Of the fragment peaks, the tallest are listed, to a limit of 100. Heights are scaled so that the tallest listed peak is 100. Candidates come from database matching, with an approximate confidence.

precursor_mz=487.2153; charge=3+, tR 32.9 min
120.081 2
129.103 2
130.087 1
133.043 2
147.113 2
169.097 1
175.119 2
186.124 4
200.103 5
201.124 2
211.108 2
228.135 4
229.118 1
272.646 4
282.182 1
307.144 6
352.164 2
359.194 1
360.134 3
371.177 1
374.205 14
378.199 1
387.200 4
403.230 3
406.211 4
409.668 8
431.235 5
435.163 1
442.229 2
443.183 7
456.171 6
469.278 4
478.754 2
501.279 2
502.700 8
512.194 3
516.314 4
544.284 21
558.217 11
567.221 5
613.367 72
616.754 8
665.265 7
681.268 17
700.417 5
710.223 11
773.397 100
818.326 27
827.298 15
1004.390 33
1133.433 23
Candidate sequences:
1. LNVEGEHC(cam)DVC(cam)K (prob. 99%)
Chemical formula: C58H94N18O22S2
Precursor mass error: +0.6 ppm
Matched intensity: 36%
Cleavages seen: 8 of 11
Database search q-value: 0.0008
From protein: Laminin subunit beta-1 (LAMB1, P07942)
Location: 430-441
Taxon: Homo sapiens
Observed mass: 1458.624 Da
Order taken from the database: L1-N2, G5-E6, C8-D9
Peak labels:
147.113,y1
307.144,y2
406.211,y3
681.268,y5
818.326,y6
409.668,y6^2
1004.390,y8
502.700,y8^2
1133.433,y9
567.221,y9^2
616.754,y10^2
228.135,b2
129.103,y1-H2O
130.087,y1-NH3
558.217,y9-H2O^2
665.265,y11-NH3^2
211.108,b2-NH3
512.194,int. HC(cam)DV
133.043,imm. C(cam)

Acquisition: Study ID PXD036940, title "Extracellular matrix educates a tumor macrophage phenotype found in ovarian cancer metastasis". Taxonomy: Homo sapiens. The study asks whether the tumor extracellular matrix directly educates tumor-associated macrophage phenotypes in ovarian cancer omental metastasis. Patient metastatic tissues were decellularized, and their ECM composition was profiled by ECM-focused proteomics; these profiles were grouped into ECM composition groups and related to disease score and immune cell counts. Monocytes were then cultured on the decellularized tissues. Sample conditions: clinical group: ovarian cancer metastasis; extract: ECM enrichment, urea solubilization, trypsin digest. Digestion: trypsin. Note that the instrument was Q Exactive.